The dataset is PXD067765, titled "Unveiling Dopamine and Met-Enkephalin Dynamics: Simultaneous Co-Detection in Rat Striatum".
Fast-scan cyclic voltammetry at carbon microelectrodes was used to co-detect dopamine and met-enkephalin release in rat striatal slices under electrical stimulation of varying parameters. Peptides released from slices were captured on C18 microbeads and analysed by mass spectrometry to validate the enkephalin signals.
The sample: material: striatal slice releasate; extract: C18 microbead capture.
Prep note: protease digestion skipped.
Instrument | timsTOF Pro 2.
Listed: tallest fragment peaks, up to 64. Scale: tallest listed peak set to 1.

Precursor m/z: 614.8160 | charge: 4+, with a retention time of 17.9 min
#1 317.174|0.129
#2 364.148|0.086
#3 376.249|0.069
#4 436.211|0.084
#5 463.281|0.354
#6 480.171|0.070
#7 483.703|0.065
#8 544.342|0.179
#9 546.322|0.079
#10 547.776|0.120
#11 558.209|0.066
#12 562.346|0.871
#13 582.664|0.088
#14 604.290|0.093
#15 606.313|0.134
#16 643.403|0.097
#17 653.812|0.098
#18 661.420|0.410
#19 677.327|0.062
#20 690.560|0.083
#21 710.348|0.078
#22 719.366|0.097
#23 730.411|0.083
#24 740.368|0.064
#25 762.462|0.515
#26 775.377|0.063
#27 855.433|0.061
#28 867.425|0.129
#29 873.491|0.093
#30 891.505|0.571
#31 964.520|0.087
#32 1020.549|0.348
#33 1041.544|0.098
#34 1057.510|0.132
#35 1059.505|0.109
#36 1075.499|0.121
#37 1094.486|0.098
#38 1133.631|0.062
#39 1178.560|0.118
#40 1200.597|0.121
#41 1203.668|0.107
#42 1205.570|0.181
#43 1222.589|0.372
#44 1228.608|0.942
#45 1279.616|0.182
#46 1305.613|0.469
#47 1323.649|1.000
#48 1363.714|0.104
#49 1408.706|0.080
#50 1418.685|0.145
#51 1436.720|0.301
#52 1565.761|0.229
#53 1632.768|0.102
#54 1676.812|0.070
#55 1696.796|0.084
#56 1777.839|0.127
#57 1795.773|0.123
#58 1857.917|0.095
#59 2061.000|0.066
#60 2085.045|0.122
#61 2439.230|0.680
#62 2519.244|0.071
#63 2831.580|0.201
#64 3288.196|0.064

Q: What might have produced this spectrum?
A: KTSKVGESFEETLEETVVSTKK
How sure: almost certain

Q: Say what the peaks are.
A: {"y3": 376.25, "y4": 463.28, "y5": 562.35, "y6": 661.42, "y7": 762.46, "y8": 891.51, "y9": 1020.55, "y10": 1133.63, "y12": 1363.71, "b3": 317.17, "b5": 544.34, "b7": 730.41, "b9": 964.52, "b11": 1222.59, "b12": 1323.65, "b13": 1436.72, "b14": 1565.76, "y6-H2O": 643.40, "y8-H2O": 873.49, "y15-NH3^2+": 855.43, "b11-NH3": 1205.57, "b12-H2O": 1305.61, "b12-NH3^2+": 653.81, "b13-H2O": 1418.69, "b13-NH3^2+": 710.35, "b15-H2O": 1676.81, "b16-H2O": 1777.84, "a13": 1408.71, "internal-ESF": 364.15}

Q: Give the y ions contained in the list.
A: y3, y4, y5, y6, y7, y8, y9, y10 and y12.

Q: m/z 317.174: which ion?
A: The signal at m/z 317.174 corresponds to b3, namely the first 3 residues (KTS), charge 1+.

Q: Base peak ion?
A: mz=1323.649; ion=b12; description=the first 12 residues (KTSKVGESFEET), charge 1+